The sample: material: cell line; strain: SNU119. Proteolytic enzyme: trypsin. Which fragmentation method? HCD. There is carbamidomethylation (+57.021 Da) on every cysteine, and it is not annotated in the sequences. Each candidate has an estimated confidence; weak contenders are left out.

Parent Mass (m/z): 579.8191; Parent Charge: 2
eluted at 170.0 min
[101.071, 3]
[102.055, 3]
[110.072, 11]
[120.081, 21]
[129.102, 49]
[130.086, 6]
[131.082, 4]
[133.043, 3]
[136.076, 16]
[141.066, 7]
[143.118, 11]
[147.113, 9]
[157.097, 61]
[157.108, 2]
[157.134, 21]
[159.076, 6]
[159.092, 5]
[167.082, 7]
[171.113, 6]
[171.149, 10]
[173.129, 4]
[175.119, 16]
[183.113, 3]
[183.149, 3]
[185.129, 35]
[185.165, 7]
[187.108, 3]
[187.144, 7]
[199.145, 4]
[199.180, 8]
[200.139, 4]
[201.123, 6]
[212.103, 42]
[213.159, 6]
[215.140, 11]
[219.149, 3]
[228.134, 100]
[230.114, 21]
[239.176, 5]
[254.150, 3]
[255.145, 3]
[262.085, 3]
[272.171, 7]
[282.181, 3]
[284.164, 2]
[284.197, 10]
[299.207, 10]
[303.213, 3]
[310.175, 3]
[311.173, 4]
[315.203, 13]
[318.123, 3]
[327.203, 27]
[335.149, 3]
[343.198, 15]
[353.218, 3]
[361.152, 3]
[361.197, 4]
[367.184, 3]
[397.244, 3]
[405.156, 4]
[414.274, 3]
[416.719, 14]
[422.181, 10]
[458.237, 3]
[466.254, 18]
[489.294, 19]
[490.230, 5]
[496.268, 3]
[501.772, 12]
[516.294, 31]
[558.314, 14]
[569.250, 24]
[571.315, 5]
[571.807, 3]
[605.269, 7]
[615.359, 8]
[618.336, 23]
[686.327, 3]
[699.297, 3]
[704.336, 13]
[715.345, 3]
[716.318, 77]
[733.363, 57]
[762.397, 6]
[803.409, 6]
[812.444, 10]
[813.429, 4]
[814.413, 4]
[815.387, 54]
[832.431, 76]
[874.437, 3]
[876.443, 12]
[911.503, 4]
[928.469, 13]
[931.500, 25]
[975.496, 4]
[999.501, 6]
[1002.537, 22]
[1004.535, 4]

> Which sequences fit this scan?
1. [+43.0058]-LAVVDEWRK - firm

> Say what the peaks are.
102.055 = E immonium | 129.102 = a1 | 130.086 = y1-NH3 | 143.118 = internal-AV-CO | 147.113 = y1 | 157.097 = b1 | 159.092 = W immonium | 171.113 = internal-AV | 171.149 = internal-VV-CO | 199.145 = internal-VV | 200.139 = a2 | 228.134 = b2 | 299.207 = a3 | 303.213 = y2 | 327.203 = b3 | 367.184 = y5++ | 416.719 = y6++ | 466.254 = y7++ | 489.294 = y3 | 501.772 = y8++ | 618.336 = y4 | 733.363 = y5 | 814.413 = y6-H2O | 832.431 = y6 | 931.500 = y7 | 1002.537 = y8
Probable second peptide in the scan: ASALVFFSCR, 2+, precursor 579.30. Ions: 159.076 = b2 | 175.119 = y1 | 230.114 = b3 | 335.149 = y2 | 343.198 = b4 | 422.181 = y3 | 569.250 = y4 | 716.318 = y5 | 815.387 = y6 | 928.469 = y7